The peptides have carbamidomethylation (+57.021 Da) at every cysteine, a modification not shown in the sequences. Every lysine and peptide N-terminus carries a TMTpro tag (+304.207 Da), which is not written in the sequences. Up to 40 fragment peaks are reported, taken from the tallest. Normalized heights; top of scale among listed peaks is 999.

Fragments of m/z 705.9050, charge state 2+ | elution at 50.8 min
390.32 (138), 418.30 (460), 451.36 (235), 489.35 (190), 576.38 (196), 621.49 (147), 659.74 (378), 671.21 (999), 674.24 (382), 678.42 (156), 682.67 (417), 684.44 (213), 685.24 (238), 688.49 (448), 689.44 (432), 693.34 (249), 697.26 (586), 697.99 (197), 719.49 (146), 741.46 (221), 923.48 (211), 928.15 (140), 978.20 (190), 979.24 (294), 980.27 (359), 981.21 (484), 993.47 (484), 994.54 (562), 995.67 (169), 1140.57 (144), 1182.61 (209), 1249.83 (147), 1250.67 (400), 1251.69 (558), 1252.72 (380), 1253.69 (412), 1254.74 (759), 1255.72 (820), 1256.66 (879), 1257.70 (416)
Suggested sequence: LASIYAAQNR (confidence 0.90)
Molecular formula: C56[13C]7H104N16[15N]2O18
Bond coverage: 4 of 9
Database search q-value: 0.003
Protein's organism: Homo sapiens
Precursor neutral mass: 1409.795 Da
Peak identities:
m/z 993.47: y9+
m/z 418.30: b1+
m/z 689.44: b4+
m/z 576.38: b3+
m/z 489.35: b2+

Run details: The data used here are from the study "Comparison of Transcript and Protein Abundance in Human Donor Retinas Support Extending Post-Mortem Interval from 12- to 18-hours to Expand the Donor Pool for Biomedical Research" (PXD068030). This sample is of Homo sapiens origin. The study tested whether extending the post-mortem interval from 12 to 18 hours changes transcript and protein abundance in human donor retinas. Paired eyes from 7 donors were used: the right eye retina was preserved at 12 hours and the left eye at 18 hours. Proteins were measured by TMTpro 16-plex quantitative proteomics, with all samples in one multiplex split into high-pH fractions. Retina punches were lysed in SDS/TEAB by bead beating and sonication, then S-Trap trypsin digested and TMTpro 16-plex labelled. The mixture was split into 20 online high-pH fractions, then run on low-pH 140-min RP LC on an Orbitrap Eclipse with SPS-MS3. Experimental condition: material: retina (macular punch inferior to fovea); mixed in multiplex: post-mortem interval 12 h and 18 h, 7 donors; fraction: high pH fraction 30% acetonitrile. Digestion was done with trypsin. Spectra from Orbitrap Eclipse, fragmentation method CID.